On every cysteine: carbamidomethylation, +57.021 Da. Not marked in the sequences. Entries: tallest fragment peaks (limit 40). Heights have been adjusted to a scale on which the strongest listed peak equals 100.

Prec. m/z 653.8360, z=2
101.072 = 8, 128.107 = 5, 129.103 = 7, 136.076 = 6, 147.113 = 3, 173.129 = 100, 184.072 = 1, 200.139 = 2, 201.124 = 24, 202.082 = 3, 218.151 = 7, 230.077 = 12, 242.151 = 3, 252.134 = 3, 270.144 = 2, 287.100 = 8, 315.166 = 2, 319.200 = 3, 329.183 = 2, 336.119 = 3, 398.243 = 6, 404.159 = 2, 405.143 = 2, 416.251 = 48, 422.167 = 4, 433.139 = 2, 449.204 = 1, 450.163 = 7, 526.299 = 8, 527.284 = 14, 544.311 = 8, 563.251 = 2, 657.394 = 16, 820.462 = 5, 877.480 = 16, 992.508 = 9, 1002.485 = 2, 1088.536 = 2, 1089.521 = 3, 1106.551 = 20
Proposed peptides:
- TVNDGYIQPTAK: confident, 99%
Modifications: none | Backbone bonds with an ion: 10 of 11 | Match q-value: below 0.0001 | Neutral mass: 1305.657 Da
Explained peaks: 147.113 [y1], 218.151 [y2], 319.200 [y3], 416.251 [y4], 544.311 [y5], 657.394 [y6], 820.462 [y7], 877.480 [y8], 992.508 [y9], 1106.551 [y10], 201.124 [b2], 315.166 [b3], 1089.521 [b10], 129.103 [y1-18], 200.139 [y2-18], 398.243 [y4-18], 526.299 [y5-18], 527.284 [y5-17], 1088.536 [y10-18], 173.129 [a2], 202.082 [int ND-28], 230.077 [int ND], 242.151 [int IQ], 252.134 [int PTA-18], 270.144 [int PTA], 287.100 [int NDG], 336.119 [int DGY], 449.204 [int DGYI], 450.163 [int NDGY], 101.072 [immonium Q], 136.076 [immonium Y]

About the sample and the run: Sample species: Fusarium graminearum. Sample conditions: extract: stress granule-enriched fraction. For digestion, trypsin was used. The mass spectrometer was Q Exactive.